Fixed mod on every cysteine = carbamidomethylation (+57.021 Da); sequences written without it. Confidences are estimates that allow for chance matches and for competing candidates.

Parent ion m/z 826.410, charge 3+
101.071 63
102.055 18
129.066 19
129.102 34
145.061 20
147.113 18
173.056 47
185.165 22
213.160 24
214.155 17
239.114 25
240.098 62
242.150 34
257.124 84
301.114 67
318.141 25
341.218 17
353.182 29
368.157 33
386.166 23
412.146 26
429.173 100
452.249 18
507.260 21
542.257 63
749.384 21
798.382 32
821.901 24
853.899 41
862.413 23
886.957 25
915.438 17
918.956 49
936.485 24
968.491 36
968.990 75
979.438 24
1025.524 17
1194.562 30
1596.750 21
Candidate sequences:
  (carb)-EQQIVIQSSGGLSKDDIENM(ox)VK	90%
Mods: carbamylation on the N-terminus and oxidation on M20; Molecular formula: C102H173N29O40S; Source protein: Stress-70 protein, mitochondrial (Hspa9, P38647); Residues: 542-563; Measured neutral mass: 2476.208 Da; Stretches of unproven order: S8-L12, S13-K14, I17-E18, N19-V21
Peaks accounted for: 101.071 = imm. Q; 102.055 = imm. E; 129.102 = y1-H2O; 145.061 = a1; 147.113 = y1; 173.056 = b1; 185.165 = int(IV-CO); 213.160 = int(IV); 214.155 = int(QI-CO); 242.150 = int(QI); 257.124 = int(QQ); 301.114 = b2; 341.218 = int(QIV); 412.146 = b3-NH3; 429.173 = b3; 507.260 = y4; 542.257 = b4; 749.384 = y6; 798.382 = y15++; 853.899 = y16-NH3++; 862.413 = y16++; 886.957 = y17-CH4SO++; 915.438 = y8-CH4SO; 918.956 = y17++; 936.485 = y18-CH4SO++; 968.491 = y18++; 968.990 = y18++ iso1; 979.438 = y8; 1194.562 = y10

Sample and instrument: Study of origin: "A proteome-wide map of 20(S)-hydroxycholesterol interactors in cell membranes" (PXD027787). Organism: Mus musculus. Experimental condition: strain: NIH3T3; material: cell lysate; extract: biotinylated 20(S)-hydroxycholesterol probe pulldown. Digestion was done with trypsin. For these spectra the fragmentation method was HCD.